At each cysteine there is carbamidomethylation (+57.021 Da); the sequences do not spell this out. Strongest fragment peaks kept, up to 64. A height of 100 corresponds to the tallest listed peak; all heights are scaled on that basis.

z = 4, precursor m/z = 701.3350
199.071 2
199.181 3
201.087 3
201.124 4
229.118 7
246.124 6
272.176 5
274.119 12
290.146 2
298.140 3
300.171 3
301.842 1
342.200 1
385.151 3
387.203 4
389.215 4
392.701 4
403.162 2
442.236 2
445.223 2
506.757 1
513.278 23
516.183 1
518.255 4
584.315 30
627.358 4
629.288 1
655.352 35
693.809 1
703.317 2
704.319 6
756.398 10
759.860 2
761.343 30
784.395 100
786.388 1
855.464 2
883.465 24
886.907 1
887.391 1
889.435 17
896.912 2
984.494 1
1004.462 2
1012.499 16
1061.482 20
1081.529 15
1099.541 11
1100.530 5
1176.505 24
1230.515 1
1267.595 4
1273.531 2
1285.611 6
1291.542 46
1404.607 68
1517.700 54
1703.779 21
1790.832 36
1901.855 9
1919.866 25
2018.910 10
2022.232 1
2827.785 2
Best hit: RAGLDAAEVESWLLDDGDKGGEEVDR (very high, 99%)
Mods: none | Matched intensity: 96% | Backbone bonds with an ion: 19 of 25 | Taxon: Sordaria macrospora | Neutral mass: 2801.311 Da | Order not shown by the fragments: R1-D5, G21-E22, D25-R26
Assignments: 290.146: y2, 389.215: y3, 518.255: y4, 704.319: y6, 761.343: y7, 889.435: y8, 445.223: y8(2+), 1004.462: y9, 1061.482: y10, 1176.505: y11, 1291.542: y12, 1404.607: y13, 1517.700: y14, 1703.779: y15, 1790.832: y16, 1919.866: y17, 2018.910: y18, 513.278: b5, 584.315: b6, 655.352: b7, 784.395: b8, 392.701: b8(2+), 883.465: b9, 442.236: b9(2+), 1012.499: b10, 506.757: b10(2+), 1099.541: b11, 1285.611: b12, 756.398: b14(2+), 629.288: y5-H2O, 1273.531: y12-H2O, 693.809: y13-H2O(2+), 886.907: y16-H2O(2+), 887.391: y16-NH3(2+), 1901.855: y17-H2O, 1081.529: b11-H2O, 1267.595: b12-H2O, 627.358: a7, 855.464: a9, 201.087: internal AE, 201.124: internal LD-CO, 229.118: internal LD, 246.124: internal SW-CO, 272.176: internal WL-CO, 274.119: internal SW, 300.171: internal WL, 342.200: internal LLD, 385.151: internal ESW-H2O, 387.203: internal SWL, 403.162: internal ESW

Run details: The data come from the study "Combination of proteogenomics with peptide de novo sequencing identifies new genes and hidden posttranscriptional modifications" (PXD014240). The sample under study is from Sordaria macrospora. The sample: strain: R19027 (wild type); genotype: wild type; genome: PRJNA391581; material: mycelium; time: 7 days; medium: BMM liquid medium; method: trypsin digestion, pH 8. The proteins were cleaved with trypsin.